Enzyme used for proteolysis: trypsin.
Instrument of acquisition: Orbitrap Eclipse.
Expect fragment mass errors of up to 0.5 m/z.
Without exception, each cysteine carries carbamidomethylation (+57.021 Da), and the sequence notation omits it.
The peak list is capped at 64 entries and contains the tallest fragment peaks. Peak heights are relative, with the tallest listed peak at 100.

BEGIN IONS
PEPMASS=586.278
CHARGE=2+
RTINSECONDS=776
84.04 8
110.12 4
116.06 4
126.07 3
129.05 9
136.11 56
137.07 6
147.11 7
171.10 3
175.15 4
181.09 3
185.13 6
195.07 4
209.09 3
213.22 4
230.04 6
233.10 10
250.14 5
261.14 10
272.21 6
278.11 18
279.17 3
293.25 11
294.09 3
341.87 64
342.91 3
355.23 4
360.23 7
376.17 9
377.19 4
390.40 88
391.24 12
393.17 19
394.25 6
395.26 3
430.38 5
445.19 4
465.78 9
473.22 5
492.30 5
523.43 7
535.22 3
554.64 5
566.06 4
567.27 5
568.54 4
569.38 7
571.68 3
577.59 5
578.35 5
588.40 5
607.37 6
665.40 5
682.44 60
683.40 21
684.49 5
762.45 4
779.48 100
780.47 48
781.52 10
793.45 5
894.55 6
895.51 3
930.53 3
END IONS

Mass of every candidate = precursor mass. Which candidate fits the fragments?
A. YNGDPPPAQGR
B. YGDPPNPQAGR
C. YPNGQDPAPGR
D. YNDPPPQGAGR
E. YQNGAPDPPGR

D, which is YNDPPPQGAGR. Ion matches (b and y): 4 for A, 1 for B, 2 for C, 11 for D and 2 for E.

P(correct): 0.99
Peak labels:
ion	m/z
y1	175.15
a2	250.14
b2-NH3	261.14
b2	278.11
y6++	293.25
y7++	341.87
y4	360.23
b3-NH3	376.17
y8++	390.40
b3	393.17
b3 13C	394.25
b4-NH3	473.22
y7-NH3	665.40
y7	682.44
y7 13C	683.40
y8-NH3	762.45
y8	779.48
y8 13C	780.47
y9	894.55
y9 13C	895.51